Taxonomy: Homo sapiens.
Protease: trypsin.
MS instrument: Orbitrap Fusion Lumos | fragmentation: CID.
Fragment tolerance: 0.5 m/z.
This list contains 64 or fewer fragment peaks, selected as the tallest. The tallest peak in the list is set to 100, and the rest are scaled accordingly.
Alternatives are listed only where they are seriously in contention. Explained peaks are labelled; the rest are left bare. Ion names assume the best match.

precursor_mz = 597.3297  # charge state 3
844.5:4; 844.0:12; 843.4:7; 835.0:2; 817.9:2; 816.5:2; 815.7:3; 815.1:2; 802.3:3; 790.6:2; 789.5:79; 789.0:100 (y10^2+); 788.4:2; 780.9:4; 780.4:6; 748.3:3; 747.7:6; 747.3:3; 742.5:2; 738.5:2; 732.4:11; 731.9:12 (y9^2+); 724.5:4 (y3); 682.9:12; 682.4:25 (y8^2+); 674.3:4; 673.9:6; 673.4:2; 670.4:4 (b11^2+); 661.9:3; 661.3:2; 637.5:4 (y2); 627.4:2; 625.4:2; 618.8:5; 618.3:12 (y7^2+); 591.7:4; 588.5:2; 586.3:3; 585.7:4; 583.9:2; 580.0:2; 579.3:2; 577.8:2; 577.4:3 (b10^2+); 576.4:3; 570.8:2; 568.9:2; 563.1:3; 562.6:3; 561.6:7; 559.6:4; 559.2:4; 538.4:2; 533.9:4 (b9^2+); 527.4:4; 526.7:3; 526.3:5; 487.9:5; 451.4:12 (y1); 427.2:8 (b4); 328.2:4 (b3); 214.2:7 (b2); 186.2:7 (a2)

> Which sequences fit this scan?
NVNVQNFHISWK[TMTpro] [0.90]

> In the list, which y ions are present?
y1, y2, y3, y7, y8, y9 and y10.

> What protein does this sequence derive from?
Alpha-actinin-4 (ACTN4, O43707), residues 182 to 193.

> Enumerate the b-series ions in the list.
b2, b3, b4, b9, b10 and b11.

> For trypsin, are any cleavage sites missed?
Count: 0.